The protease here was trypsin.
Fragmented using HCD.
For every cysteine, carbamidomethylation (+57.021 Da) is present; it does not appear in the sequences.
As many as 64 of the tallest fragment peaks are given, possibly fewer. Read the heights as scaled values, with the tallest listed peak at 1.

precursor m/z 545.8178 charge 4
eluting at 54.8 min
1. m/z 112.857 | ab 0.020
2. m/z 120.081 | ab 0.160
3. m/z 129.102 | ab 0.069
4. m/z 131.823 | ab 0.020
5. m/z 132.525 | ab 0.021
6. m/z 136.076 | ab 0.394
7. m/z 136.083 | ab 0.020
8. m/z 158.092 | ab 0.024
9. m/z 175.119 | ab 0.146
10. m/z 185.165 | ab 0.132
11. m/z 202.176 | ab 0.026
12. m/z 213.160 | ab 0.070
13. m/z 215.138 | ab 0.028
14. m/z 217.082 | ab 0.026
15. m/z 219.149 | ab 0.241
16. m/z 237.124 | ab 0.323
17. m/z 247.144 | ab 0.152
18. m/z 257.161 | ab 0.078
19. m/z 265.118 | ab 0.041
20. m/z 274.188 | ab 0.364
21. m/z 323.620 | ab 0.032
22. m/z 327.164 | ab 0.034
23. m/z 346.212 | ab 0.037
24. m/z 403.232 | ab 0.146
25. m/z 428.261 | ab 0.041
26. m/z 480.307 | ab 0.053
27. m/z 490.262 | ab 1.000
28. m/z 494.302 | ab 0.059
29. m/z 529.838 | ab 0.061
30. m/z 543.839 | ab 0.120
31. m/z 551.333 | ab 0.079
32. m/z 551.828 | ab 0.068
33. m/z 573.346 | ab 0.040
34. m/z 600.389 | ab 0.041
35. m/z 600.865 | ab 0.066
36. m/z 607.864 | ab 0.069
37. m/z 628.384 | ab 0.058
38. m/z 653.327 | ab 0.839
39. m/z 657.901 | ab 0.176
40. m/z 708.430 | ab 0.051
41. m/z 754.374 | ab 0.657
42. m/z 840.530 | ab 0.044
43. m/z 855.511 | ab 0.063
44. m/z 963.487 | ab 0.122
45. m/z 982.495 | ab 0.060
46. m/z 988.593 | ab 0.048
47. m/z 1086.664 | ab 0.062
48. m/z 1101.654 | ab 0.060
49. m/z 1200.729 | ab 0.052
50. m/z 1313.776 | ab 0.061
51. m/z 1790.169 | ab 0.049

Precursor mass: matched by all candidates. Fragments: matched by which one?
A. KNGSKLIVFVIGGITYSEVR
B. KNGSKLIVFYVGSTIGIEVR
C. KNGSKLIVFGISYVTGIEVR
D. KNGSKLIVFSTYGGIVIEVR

A = KNGSKLIVFVIGGITYSEVR.

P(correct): 99%
Explained peaks:
120.081: imm F
136.076: imm Y
158.092: y1-NH3
175.119: y1
185.165: int. IV-CO
213.160: int. IV
215.138: int. IT
217.082: int. SE
219.149: int. VF-CO
237.124: y4-NH3++
247.144: int. VF
257.161: y2-NH3
265.118: int. TY
274.188: y2
327.164: y5++
346.212: int. VFV
403.232: y3
490.262: y4
494.302: b9++
543.839: b10++
600.389: b11++
628.384: b6
653.327: y5
754.374: y6
840.530: b8
963.487: y9-H2O
1086.664: b10
1313.776: b13